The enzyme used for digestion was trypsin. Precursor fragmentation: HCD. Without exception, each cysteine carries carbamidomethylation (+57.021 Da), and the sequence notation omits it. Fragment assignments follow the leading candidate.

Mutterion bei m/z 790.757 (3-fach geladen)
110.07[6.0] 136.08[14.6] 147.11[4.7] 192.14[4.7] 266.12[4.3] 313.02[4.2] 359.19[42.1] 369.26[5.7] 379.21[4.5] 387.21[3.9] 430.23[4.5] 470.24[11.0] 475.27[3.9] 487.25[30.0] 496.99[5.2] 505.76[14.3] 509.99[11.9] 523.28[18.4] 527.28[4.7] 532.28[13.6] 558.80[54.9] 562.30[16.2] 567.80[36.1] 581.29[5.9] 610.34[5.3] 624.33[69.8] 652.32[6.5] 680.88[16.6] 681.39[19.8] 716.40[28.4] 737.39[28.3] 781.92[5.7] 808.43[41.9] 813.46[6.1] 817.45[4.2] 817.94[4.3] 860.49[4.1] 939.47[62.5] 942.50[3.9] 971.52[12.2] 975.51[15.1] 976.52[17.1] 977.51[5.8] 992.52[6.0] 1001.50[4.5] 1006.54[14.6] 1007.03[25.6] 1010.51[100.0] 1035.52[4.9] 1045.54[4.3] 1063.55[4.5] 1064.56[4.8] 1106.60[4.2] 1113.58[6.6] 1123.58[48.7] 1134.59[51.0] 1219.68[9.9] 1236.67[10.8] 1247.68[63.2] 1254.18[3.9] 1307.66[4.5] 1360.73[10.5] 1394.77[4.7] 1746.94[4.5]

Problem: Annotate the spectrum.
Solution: y1 +K = 147.11 | y3 +PD = 359.19 | y4 +A = 430.23 | y5 +G = 487.25 | y7 +IH = 737.39 | y8 +A = 808.43 | y9 +M = 939.47 | y9^2 = 470.24 | y10 +A = 1010.51 | y10^2 = 505.76 | y11 +I = 1123.58 | y11^2 = 562.30 | y12 +L = 1236.67 | y19^2 = 1001.50 | b3 +LVR = 369.26 | b7 = 813.46 | b8 +Y = 976.52 | b9 +S = 1063.55 | b9^2 = 532.28 | b10 +A = 1134.59 | b10^2 = 567.80 | b11 +L = 1247.68 | b11^2 = 624.33 | b12 +I = 1360.73 | b12^2 = 680.88 | b13^2 +A = 716.40 | b14^2 +M = 781.92 | b15^2 +A = 817.45 | b16 +I = 1746.94 | b17^2 +H = 942.50 | b19^2 +GA = 1006.54 | y12-NH3^2 = 610.34 | b9-H2O = 1045.54 | b9-H2O^2 = 523.28 | b10-H2O^2 = 558.80 | a10 = 1106.60 | a11 = 1219.68 | int(HGA) = 266.12 | int(AIHG) = 379.21 | H immonium = 110.07 | Y immonium = 136.08 | b12^2 13C = 681.39 | b19^2 13C = 1007.03 | b9 13C = 1064.56

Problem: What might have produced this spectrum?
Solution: LVRPPYSYSALIAMAIHGAPDK
Match confidence: secure
Lower-ranked matches: n/a

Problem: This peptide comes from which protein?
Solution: Forkhead box protein I1 (FOXI1, Q12951), residues 121 to 142.

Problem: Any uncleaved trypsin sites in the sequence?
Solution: It has none.

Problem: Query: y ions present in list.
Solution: y1, y3, y4, y5, y7, y8, y9, y10, y11, y12 and y19.

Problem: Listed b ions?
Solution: b3, b7, b8, b9, b10, b11, b12, b13, b14, b15, b16, b17 and b19.